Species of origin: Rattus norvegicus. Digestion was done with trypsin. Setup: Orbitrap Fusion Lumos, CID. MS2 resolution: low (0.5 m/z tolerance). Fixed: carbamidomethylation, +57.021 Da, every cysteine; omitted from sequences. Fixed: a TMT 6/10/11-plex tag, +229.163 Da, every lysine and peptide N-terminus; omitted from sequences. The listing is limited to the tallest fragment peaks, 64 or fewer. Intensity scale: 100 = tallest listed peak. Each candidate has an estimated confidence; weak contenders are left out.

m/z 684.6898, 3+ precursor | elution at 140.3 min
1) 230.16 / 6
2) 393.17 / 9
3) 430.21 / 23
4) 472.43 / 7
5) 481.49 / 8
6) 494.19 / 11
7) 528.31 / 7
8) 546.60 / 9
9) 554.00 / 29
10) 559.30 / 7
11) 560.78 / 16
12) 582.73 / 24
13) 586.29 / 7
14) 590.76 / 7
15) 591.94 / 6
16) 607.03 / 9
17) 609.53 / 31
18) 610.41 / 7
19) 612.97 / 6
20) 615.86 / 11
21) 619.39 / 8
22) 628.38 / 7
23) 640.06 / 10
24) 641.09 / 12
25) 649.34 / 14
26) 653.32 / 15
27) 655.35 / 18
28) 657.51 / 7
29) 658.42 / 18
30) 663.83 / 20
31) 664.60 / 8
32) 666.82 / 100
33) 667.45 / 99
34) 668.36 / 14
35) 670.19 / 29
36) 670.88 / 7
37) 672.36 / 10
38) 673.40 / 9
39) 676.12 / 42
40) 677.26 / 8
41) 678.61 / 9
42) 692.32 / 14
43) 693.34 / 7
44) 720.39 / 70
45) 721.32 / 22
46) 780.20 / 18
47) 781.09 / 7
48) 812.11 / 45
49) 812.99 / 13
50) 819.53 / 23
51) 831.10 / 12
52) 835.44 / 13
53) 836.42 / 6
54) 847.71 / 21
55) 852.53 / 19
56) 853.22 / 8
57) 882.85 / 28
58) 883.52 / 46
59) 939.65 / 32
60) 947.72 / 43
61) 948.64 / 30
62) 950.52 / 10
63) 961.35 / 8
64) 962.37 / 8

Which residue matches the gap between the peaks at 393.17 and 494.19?
The step is 101.02; threonine (T) has residue mass 101.05 and matches it.

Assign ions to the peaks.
{"y11^2+": 666.82, "b4": 720.39, "b11^2+": 812.11, "b14^2+": 939.65, "b8^2+": 609.53, "y9^2+ or y14^3+": 554.00, "b13^2+": 882.85, "y4": 430.21, "b4 isotope": 721.32, "b12^2+": 847.71, "y6-NH3": 655.35, "y13^2+": 780.20, "y7": 835.44, "b2": 494.19, "y6": 672.36, "y8": 950.52, "b1": 393.17, "y5": 559.30, "y7 isotope": 836.42}

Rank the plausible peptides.
YTPEPERDYLEAAIR (99%)

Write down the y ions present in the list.
y4, y5, y6, y7, y8, y11 and y13.

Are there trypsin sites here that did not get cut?
1 missed: after R7.

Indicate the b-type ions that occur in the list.
b1, b2, b4, b8, b11, b12, b13 and b14.